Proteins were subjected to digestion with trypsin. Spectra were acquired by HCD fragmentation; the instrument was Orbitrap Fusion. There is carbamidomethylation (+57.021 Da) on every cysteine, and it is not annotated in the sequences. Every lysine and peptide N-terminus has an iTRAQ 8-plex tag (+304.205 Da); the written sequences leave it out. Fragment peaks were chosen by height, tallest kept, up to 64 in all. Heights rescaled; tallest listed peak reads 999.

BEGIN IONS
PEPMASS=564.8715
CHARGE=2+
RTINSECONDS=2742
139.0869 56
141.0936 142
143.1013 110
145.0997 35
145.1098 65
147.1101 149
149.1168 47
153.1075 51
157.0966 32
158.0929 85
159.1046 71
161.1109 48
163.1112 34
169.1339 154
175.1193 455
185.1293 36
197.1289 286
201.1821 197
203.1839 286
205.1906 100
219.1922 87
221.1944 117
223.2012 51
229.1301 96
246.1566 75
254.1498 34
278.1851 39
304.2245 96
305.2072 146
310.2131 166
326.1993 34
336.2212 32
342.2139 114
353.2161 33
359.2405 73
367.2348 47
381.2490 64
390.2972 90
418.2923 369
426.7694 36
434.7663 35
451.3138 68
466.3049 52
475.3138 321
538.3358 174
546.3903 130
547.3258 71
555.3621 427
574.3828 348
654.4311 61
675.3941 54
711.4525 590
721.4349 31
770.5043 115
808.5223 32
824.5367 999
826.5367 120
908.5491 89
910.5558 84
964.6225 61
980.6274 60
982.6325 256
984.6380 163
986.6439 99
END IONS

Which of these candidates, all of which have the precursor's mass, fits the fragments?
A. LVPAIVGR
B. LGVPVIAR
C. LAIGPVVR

Option: B; peptide: LGVPVIAR.

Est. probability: 99%
Peak annotations:
711.45 y7
175.12 y1
555.36 y5
574.38 b3
475.31 b2
197.13 int(VP)
538.34 y5-NH3
310.21 int(PVI)
169.13 int(VP-CO)
546.39 a3
770.50 b5
342.21 y3-NH3
229.13 y2-NH3
158.09 y1-NH3
246.16 y2
359.24 y3
381.25 int(PVIA)
654.43 y6
278.19 y5 2+
185.13 int(IA)
254.15 int(GVP)
353.22 int(GVPV)
157.10 int(GV)